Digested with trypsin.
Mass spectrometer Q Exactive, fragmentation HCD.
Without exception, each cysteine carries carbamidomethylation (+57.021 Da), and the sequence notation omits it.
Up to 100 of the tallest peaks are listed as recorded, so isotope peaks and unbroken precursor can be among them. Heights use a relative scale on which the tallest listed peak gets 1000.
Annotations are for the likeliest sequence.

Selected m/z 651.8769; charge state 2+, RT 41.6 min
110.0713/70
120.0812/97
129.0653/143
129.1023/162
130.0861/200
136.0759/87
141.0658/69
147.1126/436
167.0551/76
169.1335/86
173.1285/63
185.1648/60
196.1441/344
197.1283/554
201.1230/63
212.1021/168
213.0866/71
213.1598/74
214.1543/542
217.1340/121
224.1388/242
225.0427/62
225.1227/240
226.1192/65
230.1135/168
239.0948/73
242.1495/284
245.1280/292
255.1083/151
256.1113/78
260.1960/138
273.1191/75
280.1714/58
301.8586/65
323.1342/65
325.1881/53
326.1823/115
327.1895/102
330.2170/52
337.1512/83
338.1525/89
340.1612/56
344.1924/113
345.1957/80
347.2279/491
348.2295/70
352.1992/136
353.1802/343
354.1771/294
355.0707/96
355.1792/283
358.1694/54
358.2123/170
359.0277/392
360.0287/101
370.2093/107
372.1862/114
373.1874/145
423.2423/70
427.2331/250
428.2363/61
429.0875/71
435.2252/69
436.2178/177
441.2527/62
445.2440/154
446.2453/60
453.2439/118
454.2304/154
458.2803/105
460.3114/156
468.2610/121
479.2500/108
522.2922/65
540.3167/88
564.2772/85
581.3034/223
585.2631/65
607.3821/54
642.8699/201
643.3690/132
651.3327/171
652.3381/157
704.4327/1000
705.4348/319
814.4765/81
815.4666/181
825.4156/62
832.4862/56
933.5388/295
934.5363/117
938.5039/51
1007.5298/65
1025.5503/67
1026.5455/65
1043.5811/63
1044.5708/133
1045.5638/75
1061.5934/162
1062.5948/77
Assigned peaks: immonium F (120.0812), y1-H2O (129.1023), y1-NH3 (130.0861), y1 (147.1126), int IS-CO (173.1285), int IS (201.1230), int QT-H2O (212.1021), a2 (214.1543), int PF-CO (217.1340), b2-H2O (224.1388), b2-NH3 (225.1227), int QP (226.1192), int QT (230.1135), b2 (242.1495), int PF (245.1280), y2 (260.1960), int QTQ-H2O (340.1612), y3 (347.2279), y3 isotope (348.2295), b3-H2O (352.1992), b3-NH3 (353.1802), int QTQ (358.1694), int PFI (358.2123), b3 (370.2093), int QPF (373.1874), int PFIS (445.2440), int PFIS isotope (446.2453), b4-H2O (453.2439), b4-NH3 (454.2304), y4 (460.3114), y9-H2O++ (522.2922), b5-H2O (581.3034), y5 (607.3821), prec-H2O++ (642.8699), prec-H2O++ isotope (643.3690), y6 (704.4327), y6 isotope (705.4348), y7-H2O (814.4765), y7-NH3 (815.4666), b7-H2O (825.4156), y7 (832.4862), y8 (933.5388), y8 isotope (934.5363), b8-H2O (938.5039), y9-H2O (1043.5811), y9-NH3 (1044.5708), y9 (1061.5934), y9 isotope (1062.5948)
Match: QLQTQPFISIK, probability 99%
Mods: none
Molecular formula: C60H99N15O17
Calculated monoisotopic mass: 1301.7343 Da
Mass error: +3.8 ppm
Share of listed intensity explained: 59%
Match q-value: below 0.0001
Neutral mass: 1301.739 Da